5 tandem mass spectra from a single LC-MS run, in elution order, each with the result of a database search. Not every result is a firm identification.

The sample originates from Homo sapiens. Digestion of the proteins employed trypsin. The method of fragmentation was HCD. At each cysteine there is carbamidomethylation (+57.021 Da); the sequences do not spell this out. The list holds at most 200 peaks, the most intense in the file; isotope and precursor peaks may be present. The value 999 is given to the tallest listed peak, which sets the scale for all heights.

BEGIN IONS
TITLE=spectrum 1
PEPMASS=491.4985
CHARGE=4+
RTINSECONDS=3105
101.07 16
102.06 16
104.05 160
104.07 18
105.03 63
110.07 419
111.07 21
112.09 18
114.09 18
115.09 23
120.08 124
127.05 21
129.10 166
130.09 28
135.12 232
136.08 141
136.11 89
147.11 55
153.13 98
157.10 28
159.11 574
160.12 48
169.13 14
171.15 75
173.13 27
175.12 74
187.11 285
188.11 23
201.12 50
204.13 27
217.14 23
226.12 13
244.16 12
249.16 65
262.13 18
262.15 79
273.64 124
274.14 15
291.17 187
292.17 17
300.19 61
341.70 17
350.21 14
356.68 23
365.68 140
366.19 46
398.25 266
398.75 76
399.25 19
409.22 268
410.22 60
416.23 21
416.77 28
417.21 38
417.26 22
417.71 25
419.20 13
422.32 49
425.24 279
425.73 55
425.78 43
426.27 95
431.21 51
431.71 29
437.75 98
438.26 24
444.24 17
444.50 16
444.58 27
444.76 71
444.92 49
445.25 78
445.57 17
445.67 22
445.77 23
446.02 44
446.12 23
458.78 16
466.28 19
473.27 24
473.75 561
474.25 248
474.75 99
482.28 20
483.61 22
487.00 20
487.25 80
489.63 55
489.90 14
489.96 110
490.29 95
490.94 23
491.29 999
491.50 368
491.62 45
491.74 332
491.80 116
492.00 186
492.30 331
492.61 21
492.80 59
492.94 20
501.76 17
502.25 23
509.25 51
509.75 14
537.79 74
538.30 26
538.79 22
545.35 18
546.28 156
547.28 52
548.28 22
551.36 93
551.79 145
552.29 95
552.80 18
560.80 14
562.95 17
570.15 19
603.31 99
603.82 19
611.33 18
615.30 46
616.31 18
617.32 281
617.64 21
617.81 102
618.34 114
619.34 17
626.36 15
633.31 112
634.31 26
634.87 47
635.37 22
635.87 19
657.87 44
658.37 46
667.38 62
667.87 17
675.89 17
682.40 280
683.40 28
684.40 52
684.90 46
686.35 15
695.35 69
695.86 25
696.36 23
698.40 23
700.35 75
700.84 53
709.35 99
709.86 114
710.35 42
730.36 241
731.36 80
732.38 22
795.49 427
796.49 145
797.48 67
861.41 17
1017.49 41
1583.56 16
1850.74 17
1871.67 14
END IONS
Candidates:
  IYGGRQRN[Deamidated]GVMPSHFSR 0.98
Chemical formula: C84H131N29O24S
Bonds covered: 11 of 16
Neutral mass: 1961.965 Da
Ion assignments:
ion	m/z
y1	175.12
y2	262.15
y3	409.22
y4	546.28
y4++	273.64
y5	633.31
y6	730.36
y6++	365.68
y7	861.41
y7++	431.21
y9	1017.49
y9++	509.25
y15+++	562.95
b7++	416.23
b8++	473.75
b9++	502.25
b10++	551.79
b11++	617.32
b13++	709.35
y5-H2O	615.30
y6-H2O++	356.68
b13-H2O++	700.35
a2	249.16
precursor-H2O++++	487.00
precursor-NH3++++	487.25
precursor++++	491.50
int(GV-CO)	129.10
int(GV)	157.10
immonium Q	101.07
immonium M	104.05
immonium H	110.07
immonium R-NH3	112.09
immonium F	120.08
immonium Y	136.08
immonium H iso1	111.07
y4++ iso1	274.14
y6++ iso1	366.19
y3 iso1	410.22
b8++ iso1	474.25
b8++ iso2	474.75
y9++ iso1	509.75
y4 iso1	547.28
y4 iso2	548.28
b10++ iso1	552.29
y5 iso1	634.31
b13-H2O++ iso1	700.84
b13++ iso1	709.86
b13++ iso2	710.35
y6 iso1	731.36

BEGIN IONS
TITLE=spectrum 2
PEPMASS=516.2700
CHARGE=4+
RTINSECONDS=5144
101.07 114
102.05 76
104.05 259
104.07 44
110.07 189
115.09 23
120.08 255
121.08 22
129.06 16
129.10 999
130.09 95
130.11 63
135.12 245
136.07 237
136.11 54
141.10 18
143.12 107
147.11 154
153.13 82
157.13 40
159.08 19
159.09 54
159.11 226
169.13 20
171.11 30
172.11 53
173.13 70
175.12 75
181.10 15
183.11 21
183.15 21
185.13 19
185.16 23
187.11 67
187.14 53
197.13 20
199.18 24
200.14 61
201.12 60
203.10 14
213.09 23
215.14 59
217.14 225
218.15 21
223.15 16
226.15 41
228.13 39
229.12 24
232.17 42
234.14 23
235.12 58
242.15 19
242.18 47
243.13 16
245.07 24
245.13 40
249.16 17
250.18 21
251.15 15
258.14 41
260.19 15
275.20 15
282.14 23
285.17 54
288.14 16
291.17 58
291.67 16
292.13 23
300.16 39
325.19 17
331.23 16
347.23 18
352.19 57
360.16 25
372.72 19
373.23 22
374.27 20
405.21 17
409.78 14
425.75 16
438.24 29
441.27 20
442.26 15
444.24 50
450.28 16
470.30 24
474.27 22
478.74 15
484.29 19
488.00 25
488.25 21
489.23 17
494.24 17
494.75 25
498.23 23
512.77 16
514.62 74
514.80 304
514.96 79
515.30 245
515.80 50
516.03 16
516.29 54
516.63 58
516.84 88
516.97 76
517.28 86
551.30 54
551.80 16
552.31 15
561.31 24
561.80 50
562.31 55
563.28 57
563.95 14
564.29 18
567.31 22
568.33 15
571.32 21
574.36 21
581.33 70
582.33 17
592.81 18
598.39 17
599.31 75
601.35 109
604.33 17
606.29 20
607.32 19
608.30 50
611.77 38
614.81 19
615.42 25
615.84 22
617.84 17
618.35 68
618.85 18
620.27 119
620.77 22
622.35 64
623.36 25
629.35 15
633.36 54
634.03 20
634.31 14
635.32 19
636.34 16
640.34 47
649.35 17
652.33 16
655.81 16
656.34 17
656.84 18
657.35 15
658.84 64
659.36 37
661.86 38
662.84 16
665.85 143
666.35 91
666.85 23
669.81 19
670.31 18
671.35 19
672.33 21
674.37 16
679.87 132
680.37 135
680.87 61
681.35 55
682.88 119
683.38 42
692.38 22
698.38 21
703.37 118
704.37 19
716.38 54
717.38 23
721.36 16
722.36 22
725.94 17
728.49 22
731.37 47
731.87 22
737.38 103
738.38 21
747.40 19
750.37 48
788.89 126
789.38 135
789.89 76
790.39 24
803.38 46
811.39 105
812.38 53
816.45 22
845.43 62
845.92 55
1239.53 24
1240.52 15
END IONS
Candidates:
  IKMIDMPVERMHPHLSK 0.99
Chemical formula: C90H152N26O23S3
Bonds covered: 12 of 16
Neutral mass: 2061.051 Da
Ion assignments:
ion	m/z
y1	147.11
y2	234.14
y3	347.23
y4	484.29
y5	581.33
y5++	291.17
y11++	665.85
y11+++	444.24
y12++	731.37
y13++	788.89
y14++	845.43
y14+++	563.95
y16++++	488.00
b2	242.18
b3	373.23
b10++	607.32
y1-H2O	129.10
y1-NH3	130.09
y11-H2O++	656.84
y12-H2O++	722.36
immonium E	102.05
immonium M	104.05
immonium H	110.07
y1-H2O iso1	130.11
y5++ iso1	291.67
y14+++ iso1	564.29
y5 iso1	582.33
y11-H2O++ iso1	657.35
y11++ iso1	666.35
y11++ iso2	666.85
y12++ iso1	731.87
y13++ iso1	789.38
y14++ iso1	845.92

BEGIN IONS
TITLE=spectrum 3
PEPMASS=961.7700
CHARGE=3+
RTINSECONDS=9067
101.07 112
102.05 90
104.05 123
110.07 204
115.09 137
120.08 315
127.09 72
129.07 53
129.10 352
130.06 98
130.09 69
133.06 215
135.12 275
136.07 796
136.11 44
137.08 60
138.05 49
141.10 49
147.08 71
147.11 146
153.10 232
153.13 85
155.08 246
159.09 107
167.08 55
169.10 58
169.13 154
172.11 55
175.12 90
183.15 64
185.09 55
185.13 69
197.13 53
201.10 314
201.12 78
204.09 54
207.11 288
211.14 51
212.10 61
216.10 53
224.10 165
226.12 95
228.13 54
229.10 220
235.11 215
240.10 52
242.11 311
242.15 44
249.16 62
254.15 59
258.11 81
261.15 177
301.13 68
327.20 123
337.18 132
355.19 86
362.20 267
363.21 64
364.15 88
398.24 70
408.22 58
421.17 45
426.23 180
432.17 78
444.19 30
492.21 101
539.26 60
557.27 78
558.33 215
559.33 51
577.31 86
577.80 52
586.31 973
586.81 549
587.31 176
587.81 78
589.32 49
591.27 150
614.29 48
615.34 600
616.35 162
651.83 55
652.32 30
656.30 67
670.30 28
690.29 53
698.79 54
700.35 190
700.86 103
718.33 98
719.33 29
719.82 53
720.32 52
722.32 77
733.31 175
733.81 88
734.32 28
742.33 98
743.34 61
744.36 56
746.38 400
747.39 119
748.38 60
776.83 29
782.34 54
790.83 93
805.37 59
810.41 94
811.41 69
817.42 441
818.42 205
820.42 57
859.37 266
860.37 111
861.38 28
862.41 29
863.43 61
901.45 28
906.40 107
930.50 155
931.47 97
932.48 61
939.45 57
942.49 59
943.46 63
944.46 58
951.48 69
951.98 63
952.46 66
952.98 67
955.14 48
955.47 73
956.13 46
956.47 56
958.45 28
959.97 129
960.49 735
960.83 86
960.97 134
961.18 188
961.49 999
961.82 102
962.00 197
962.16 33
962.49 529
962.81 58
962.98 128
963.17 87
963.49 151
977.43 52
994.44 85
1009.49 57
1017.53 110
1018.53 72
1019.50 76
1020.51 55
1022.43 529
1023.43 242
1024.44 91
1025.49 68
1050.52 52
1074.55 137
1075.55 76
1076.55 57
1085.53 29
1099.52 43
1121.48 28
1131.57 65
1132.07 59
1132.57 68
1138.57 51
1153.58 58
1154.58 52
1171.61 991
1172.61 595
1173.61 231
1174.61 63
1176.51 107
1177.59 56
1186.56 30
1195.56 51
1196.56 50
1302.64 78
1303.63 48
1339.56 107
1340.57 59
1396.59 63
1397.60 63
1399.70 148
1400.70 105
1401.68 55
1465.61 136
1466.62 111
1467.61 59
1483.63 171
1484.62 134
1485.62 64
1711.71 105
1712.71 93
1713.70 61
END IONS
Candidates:
  AYEQVMHYPGYGSPMPGSLAMGPVTNK at M+1 0.90
Chemical formula: C128H192N32O38S3
Bonds covered: 23 of 26
Neutral mass: 2882.288 Da (M+1 peak)
Ion assignments:
ion	m/z
y1	147.11
y2	261.15
y3	362.20
y5	558.33
y6	615.34
y7	746.38
y8	817.42
y9	930.50
y10	1017.53
y11	1074.55
y12	1171.61
y12++	586.31
y13	1302.64
y13++	651.83
y14	1399.70
y14++	700.35
b2	235.11
b3	364.15
b4	492.21
b5	591.27
b6	722.32
b7	859.37
b8	1022.43
b10	1176.51
b11	1339.56
b11++	670.30
b12	1396.59
b12++	698.79
b13	1483.63
b14++	790.83
b15	1711.71
y1-H2O	129.10
y1-NH3	130.09
y12-H2O++	577.31
b12-NH3++	690.29
b13-H2O	1465.61
b13-H2O++	733.31
a2	207.11
a8	994.44
int(PG-CO)	127.09
int(PG)	155.08
int(SP-H2O)	167.08
int(PV-CO)	169.13
int(SP)	185.09
int(LA)	185.13
int(PV)	197.13
int(PM-CO)	201.10
int(SL)	201.12
int(TN)	216.10
int(GSP-H2O)	224.10
int(QV)	228.13
int(PM)	229.10
int(EQ-H2O)	240.10
int(GSP)	242.11
int(GPV)	254.15
int(EQ)	258.11
int(HY)	301.13
int(PGSL)	355.19
int(YEQ)	421.17
int(PGSLA)	426.23
int(MHY)	432.17
int(PGSLAM)	557.27
immonium Q	101.07
immonium E	102.05
immonium M	104.05
immonium H	110.07
immonium Y	136.07
immonium Y iso1	137.08
y3 iso1	363.21
y5 iso1	559.33
y12++ iso1	586.81
y12++ iso2	587.31
y12++ iso3	587.81
y6 iso1	616.35
y14++ iso1	700.86
b13-H2O++ iso1	733.81
b13-H2O++ iso2	734.32
y7 iso1	747.39
y8 iso1	818.42
b7 iso1	860.37
b7 iso2	861.38
y10 iso1	1018.53
b8 iso1	1023.43
b8 iso2	1024.44
y12 iso1	1172.61
y12 iso2	1173.61
y12 iso3	1174.61
b12 iso1	1397.60
y14 iso1	1400.70
b13-H2O iso1	1466.62
b15 iso1	1712.71
b15 iso2	1713.70

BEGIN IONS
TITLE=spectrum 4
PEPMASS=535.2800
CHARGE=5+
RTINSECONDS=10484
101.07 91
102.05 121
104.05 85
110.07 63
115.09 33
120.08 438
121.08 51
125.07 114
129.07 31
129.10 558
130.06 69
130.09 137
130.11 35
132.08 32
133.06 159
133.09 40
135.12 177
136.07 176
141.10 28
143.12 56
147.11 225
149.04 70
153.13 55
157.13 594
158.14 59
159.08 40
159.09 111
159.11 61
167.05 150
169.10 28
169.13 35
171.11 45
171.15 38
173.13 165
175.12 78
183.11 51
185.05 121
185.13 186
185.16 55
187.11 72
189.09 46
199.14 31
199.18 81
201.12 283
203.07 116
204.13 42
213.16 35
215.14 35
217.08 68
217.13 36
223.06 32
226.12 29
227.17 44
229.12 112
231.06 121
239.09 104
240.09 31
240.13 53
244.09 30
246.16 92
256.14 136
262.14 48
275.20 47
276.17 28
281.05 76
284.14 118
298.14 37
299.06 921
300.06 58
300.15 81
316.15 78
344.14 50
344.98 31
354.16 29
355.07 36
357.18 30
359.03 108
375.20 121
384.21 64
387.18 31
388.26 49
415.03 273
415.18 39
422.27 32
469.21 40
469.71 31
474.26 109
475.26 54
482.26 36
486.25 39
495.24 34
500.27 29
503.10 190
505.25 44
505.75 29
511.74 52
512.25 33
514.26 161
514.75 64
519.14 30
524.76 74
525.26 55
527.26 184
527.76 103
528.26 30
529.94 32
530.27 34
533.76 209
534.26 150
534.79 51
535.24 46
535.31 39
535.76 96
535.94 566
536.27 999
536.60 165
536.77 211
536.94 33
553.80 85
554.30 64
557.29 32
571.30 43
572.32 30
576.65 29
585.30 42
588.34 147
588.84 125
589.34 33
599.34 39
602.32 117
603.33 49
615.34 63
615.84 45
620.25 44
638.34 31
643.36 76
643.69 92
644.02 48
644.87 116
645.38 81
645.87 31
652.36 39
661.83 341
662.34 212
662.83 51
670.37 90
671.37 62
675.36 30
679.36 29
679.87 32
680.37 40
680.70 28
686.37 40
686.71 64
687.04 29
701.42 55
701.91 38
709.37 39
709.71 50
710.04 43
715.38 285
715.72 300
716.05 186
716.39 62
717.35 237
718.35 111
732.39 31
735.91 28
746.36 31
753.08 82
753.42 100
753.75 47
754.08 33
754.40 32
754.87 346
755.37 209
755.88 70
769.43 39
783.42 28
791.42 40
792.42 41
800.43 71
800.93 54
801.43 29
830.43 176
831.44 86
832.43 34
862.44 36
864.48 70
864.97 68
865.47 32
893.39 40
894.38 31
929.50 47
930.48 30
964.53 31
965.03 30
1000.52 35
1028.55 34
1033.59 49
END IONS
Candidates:
  ALDDISESIKELQFYRNNIFKK at M+1 0.85
Chemical formula: C121H191N31O37
Bonds covered: 14 of 21
Neutral mass: 2671.364 Da (M+1 peak)
Ion assignments:
ion	m/z
y1	147.11
y2	275.20
y3	422.27
y9++	615.34
y10++	679.36
y11++	735.91
y12++	800.43
y13++	864.48
y13+++	576.65
y15++	964.53
y15+++	643.36
y16+++	686.37
y17+++	715.38
y18+++	753.08
y19+++	791.42
b2	185.13
b3	300.15
b4	415.18
y1-H2O	129.10
y1-NH3	130.09
a2	157.13
a4	387.18
int(DIS-H2O)	298.14
int(DIS)	316.15
int(LDD)	344.14
immonium Q	101.07
immonium E	102.05
immonium F	120.08
immonium Y	136.07
immonium F iso1	121.08
y1-H2O iso1	130.11
a2 iso1	158.14
y15+++ iso1	643.69
y10++ iso1	679.87
y10++ iso2	680.37
y16+++ iso1	686.71
y16+++ iso2	687.04
y17+++ iso1	715.72
y17+++ iso2	716.05
y17+++ iso3	716.39
y18+++ iso1	753.42
y18+++ iso2	753.75
y12++ iso1	800.93
y12++ iso2	801.43
y15++ iso1	965.03

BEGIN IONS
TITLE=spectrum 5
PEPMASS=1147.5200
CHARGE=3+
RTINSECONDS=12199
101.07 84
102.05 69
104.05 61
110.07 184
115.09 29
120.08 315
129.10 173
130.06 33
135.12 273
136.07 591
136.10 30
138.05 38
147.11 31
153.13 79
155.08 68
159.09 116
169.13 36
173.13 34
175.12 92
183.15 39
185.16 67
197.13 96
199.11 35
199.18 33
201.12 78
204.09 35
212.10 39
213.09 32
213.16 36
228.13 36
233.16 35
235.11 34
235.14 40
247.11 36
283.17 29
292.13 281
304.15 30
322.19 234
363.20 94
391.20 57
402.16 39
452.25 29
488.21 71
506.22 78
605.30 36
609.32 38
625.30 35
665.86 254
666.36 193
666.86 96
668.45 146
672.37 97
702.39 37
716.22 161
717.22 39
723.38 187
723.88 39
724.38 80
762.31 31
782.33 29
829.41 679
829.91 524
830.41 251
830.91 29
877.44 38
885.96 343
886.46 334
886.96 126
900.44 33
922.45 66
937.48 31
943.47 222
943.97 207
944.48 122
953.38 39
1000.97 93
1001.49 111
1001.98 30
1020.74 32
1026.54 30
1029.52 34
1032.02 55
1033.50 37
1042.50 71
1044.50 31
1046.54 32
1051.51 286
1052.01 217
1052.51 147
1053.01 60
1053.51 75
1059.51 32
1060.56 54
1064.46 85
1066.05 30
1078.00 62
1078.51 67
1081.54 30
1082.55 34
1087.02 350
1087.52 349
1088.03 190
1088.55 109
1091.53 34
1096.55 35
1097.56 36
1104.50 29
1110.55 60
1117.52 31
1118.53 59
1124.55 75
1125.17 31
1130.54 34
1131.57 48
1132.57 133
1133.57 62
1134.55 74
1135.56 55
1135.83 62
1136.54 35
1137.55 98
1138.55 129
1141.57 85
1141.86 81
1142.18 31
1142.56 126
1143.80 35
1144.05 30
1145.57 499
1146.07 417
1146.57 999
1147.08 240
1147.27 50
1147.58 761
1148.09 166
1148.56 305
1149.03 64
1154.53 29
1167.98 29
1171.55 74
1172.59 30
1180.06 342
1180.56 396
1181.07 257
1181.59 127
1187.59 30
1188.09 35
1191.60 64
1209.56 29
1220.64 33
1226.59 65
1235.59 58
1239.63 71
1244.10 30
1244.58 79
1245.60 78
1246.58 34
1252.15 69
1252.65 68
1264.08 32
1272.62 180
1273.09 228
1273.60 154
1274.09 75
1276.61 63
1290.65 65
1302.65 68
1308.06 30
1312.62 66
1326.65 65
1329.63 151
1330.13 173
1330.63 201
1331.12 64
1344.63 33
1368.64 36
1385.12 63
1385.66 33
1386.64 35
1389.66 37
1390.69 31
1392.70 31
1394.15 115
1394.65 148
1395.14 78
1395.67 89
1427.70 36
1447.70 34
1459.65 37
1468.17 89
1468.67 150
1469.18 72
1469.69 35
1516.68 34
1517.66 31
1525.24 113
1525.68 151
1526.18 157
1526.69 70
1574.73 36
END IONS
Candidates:
  AGYVDFENGQ[Deamidated]WATDDIPDDLNSIRAAPGEFR 0.70
  AGYVDFEN[Deamidated]GQWATDDIPDDLNSIRAAPGEFR 0.20
  AGYVDFENGQWATDDIPDDLNSIRAAPGEFR at M+1 0.05
Neutral mass: 3439.538 Da
Ion assignments under the best match:
ion	m/z
y1	175.12
y2	322.19
y5	605.30
y8++	452.25
y11++	609.32
y12++	665.86
y13++	723.38
y15++	829.41
y16++	885.96
y17++	943.47
y18++	1000.97
y19++	1051.51
y20++	1087.02
y21++	1180.06
y22++	1244.58
y23++	1273.09
y26++	1468.17
y27++	1525.68
b3	292.13
b4	391.20
b5	506.22
b7	782.33
y16-NH3++	877.44
y19-H2O++	1042.50
y21-NH3++	1171.55
y22-H2O++	1235.59
y23-H2O++	1264.08
y26-NH3++	1459.65
y27-H2O++	1516.68
b5-H2O	488.21
a2	101.07
a4	363.20
int(PG)	155.08
int(SI-CO)	173.13
int(SI)	201.12
int(PD)	213.09
int(LN)	228.13
immonium E	102.05
immonium F	120.08
immonium Y	136.07
immonium W	159.09
y12++ iso1	666.36
y12++ iso2	666.86
y13++ iso1	723.88
y15++ iso1	829.91
y15++ iso2	830.41
y15++ iso3	830.91
y16++ iso1	886.46
y16++ iso2	886.96
y17++ iso1	943.97
y17++ iso2	944.48
y19++ iso1	1052.01
y19++ iso2	1052.51
y19++ iso3	1053.01
y20++ iso1	1087.52
y20++ iso2	1088.03
y21++ iso1	1180.56
y23++ iso1	1273.60
y23++ iso2	1274.09
y26++ iso1	1468.67
y26++ iso2	1469.18
y26++ iso3	1469.69
y27++ iso1	1526.18
y27++ iso2	1526.69